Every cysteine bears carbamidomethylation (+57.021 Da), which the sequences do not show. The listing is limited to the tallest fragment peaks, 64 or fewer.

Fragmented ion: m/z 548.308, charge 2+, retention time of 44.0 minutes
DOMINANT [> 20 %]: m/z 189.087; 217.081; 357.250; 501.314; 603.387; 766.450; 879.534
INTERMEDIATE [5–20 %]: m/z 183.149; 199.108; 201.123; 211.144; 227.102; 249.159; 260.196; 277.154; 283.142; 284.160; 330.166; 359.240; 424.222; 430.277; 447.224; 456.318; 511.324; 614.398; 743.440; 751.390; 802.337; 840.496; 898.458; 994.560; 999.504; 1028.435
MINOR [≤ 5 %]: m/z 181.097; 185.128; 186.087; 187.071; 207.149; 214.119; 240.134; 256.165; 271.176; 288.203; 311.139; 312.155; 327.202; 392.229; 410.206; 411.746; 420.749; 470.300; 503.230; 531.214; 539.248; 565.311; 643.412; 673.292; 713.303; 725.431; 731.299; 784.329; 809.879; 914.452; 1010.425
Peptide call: TDLYFVPLK [high, 99%]
Modifications: none
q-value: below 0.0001
Organism: Chaetomium thermophilum
Measured neutral mass: 1094.601 Da
Stretches of unproven order: L8-K9
Ion assignments: y3 (357.250) | y6 (766.450) | b2 (217.081) | y7 (879.534) | y5 (603.387) | a2 (189.087) | b3 (330.166) | y4 (456.318) | int LY-CO (249.159) | int PL-CO (183.149) | int PL (211.144) | y2 (260.196) | int LYF (424.222) | int LY (277.154) | y8 (994.560) | int YF-CO (283.142) | int YF (311.139) | int YFV (410.206) | int DLYF (539.248) | b3-H2O (312.155)

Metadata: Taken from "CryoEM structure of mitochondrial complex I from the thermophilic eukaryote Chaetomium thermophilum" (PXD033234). The origin of the sample is Thermochaetoides thermophila. Recorded for this sample: material: purified mitochondrial complex I. Digestion of the proteins employed trypsin. Peptides were fragmented with HCD and the spectra were recorded on Orbitrap Fusion Lumos.